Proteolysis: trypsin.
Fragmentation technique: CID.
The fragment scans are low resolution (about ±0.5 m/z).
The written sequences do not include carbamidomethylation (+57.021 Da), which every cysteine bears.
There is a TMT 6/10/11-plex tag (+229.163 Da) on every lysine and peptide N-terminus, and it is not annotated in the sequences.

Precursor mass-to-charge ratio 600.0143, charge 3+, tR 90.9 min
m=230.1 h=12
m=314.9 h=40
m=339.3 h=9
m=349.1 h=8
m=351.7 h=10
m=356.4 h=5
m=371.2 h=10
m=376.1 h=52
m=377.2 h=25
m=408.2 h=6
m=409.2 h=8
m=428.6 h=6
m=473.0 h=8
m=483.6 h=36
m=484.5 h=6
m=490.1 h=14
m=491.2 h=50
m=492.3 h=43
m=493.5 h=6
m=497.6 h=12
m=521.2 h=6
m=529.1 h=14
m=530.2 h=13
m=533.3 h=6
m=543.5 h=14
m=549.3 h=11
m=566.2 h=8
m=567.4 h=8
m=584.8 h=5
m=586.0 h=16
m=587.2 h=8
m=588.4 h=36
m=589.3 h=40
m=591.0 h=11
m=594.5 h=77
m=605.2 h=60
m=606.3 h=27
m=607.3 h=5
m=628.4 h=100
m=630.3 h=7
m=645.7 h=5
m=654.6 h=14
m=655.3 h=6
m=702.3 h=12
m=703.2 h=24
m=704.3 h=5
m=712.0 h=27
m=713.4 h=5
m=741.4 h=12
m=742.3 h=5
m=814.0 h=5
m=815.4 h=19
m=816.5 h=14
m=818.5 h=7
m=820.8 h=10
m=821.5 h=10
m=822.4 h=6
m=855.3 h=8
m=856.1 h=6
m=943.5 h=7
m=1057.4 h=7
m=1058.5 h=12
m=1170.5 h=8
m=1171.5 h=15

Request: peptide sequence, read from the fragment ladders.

Neutral mass 1797.021 Da (precursor m/z 600.0143, 3+).

We read the y series from the C-terminus, starting from water plus a proton (19.018):
y1 376.1: +357.1 = K(+229.16)
y2 491.2: +115.1 = D
y3 628.4: +137.2 = H
y4 741.4: +113.0 = L/I
y5 855.3: +113.9 = N
Step from the final y ion to the whole peptide (MH+): 942.7 = a gap that this step does not resolve

b series, reading in from the N-terminus, initial value a proton (1.007):
b2 490.1: +489.1 = a mass that would fit E + M, or F + L/I, or L/I + M(+15.99), or P + Y, after taking off the terminal +229.16
b3 605.2: +115.1 = D
b4 702.3: +97.1 = P
b5 815.4: +113.1 = L/I
b6 943.5: +128.1 = Q
b7 1057.4: +113.9 = N
b8 1170.5: +113.1 = L/I
From the last b ion to the whole peptide (MH+, less water): 609.5 = a gap that this step does not resolve

Putting the steps together: [489.1]DPLQNLHDK. This is not a full sequence. Leu and Ile weigh the same, so both are written L.

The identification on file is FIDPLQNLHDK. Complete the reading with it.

489.1: (tmt)-FI, 489.315 by calculation
The whole peptide comes to 1797.019 Da, against 1797.021 measured.

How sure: 0.99
Peak assignments: 314.9 -> y3^2; 349.1 -> a1; 351.7 -> b4^2; 371.2 -> y4^2; 376.1 -> y1; 408.2 -> b5^2; 428.6 -> y5^2; 490.1 -> b2; 491.2 -> y2; 529.1 -> b7^2; 549.3 -> y7^2; 586.0 -> b8^2; 588.4 -> y8-H2O^2; 605.2 -> b3; 606.3 -> b3 13C; 628.4 -> y3; 655.3 -> y9^2; 702.3 -> b4; 712.0 -> b10^2; 741.4 -> y4; 742.3 -> y4 13C; 815.4 -> b5; 855.3 -> y5; 943.5 -> b6; 1057.4 -> b7; 1170.5 -> b8